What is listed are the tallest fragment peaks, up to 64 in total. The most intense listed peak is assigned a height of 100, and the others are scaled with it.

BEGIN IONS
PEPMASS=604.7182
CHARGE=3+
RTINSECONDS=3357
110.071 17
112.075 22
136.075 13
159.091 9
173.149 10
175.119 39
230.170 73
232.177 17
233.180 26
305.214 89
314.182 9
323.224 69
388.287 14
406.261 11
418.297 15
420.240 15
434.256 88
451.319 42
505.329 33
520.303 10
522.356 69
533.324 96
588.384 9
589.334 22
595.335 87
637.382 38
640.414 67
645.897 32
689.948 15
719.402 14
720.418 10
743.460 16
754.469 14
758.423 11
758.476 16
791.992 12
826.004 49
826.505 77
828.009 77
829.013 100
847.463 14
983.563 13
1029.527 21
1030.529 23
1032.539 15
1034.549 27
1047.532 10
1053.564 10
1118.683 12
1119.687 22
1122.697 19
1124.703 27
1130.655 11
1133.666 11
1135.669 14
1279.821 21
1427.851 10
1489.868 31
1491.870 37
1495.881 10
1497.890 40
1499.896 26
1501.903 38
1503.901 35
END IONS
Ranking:
1. [TMTpro]-EVPLK[TMTpro]DAK[TMTpro] [almost certain, 99%]
Mods: a TMTpro tag on the N-terminus, a TMTpro tag on K5 and a TMTpro tag on K8
Molecular formula: C64[13C]21H145N13[15N]6O22
Calculated mass: 1811.1338 Da
Mass error: -0.6 ppm
Intensity explained: 33%
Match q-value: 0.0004
Species: Homo sapiens
Observed mass: 1811.133 Da
Peaks accounted for:
- 533.324: b2
- 305.214: whole tag
- 434.256: b1
- 522.356: y2
- 640.414: y6++
- 451.319: y1
- 637.382: y3
- 505.329: a2
- 645.897: b6++
- 1279.821: y6
- 758.476: int PLK[TMTpro]D
- 743.460: b4
- 689.948: y7++
- 406.261: a1
- 588.384: b5++

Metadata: Sample organism: Homo sapiens. Digestion of the proteins employed trypsin. The fragmentation method was HCD, and the measurements were made on Orbitrap Exploris 480.